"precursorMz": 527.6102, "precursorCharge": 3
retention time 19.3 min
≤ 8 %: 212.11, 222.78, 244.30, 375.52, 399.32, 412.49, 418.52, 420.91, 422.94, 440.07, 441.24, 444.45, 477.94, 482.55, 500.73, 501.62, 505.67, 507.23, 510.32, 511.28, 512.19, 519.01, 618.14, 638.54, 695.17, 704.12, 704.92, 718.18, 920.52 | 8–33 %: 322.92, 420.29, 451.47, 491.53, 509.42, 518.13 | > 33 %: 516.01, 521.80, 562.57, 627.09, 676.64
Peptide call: QTVEAAHAEAERIR - 99%
Formula: C65H109N23O23
Monoisotopic mass: 1579.8067 Da
Error: +1.3 ppm
Explained intensity: 53%
Backbone bonds with an ion: 8 of 13
Measured neutral mass: 1579.809 Da
Residues whose order the peaks leave open: Q1-T2, A8-E9, A10-E11, R12-I13
Interpreted peaks: 212.11 is b2-H2O; 222.78 is y3++; 322.92 is y5++; 422.94 is y7++; 444.45 is y3; 451.47 is y12+++; 491.53 is y8++; 512.19 is b5-NH3; 518.13 is y9-H2O++ or y9-NH3++; 521.80 is parent-H2O+++; 562.57 is y10++; 627.09 is y11++; 676.64 is y12++; 704.12 is b13++

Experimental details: The specimen is from Magallana gigas. Conditions of this sample: material: gill mitochondria. Enzyme used for proteolysis: trypsin. The data were collected using CID fragmentation. Expect fragment mass errors of up to 0.5 m/z.